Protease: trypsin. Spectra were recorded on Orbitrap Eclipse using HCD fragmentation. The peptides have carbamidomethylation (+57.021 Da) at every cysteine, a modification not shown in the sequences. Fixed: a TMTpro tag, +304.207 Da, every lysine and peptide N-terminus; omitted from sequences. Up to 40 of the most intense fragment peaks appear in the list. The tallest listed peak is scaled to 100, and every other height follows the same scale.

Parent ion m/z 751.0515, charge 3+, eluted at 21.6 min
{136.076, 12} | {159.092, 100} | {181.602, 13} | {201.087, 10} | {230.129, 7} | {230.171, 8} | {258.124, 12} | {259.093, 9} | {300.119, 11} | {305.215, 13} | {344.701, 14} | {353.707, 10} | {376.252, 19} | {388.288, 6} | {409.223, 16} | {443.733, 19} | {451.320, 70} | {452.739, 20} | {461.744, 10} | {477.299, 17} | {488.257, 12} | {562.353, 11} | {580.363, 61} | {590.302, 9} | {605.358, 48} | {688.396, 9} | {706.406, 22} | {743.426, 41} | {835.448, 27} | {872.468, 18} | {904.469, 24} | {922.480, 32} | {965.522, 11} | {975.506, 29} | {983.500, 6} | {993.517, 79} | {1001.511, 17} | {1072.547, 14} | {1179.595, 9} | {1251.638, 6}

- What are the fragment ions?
  451.320  y(1)+ +K
580.363  y(2)+ +E
743.426  y(3)+ +Y
872.468  y(4)+ +E
1001.511  y(5)+ +E
1072.547  y(6)+ +A
376.252  b(1)+ +A
477.299  b(2)+ +T
605.358  b(3)+ +Q
706.406  b(4)+ +T
835.448  b(5)+ +E
922.480  b(6)+ +S
993.517  b(7)+ +A
1179.595  b(8)+ +W
562.353  y(2)-H2O+
983.500  y(5)-H2O+
688.396  b(4)-H2O+
904.469  b(6)-H2O+
975.506  b(7)-H2O+
965.522  a(7)+
201.087  internal AE
230.129  internal AW-CO
258.124  internal AW
259.093  internal EE
136.076  imm Y
159.092  imm W
305.215  intact tag

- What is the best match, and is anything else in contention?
  ATQTESAWAEEYEK [0.99]

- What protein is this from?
  Protein FAM117B (Fam117b, Q3U3E2), residues 245 to 258.

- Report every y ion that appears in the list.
  y1, y2, y3, y4, y5 and y6.

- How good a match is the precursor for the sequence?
  Theory gives m/z 751.0507; the error is then +1.1 ppm.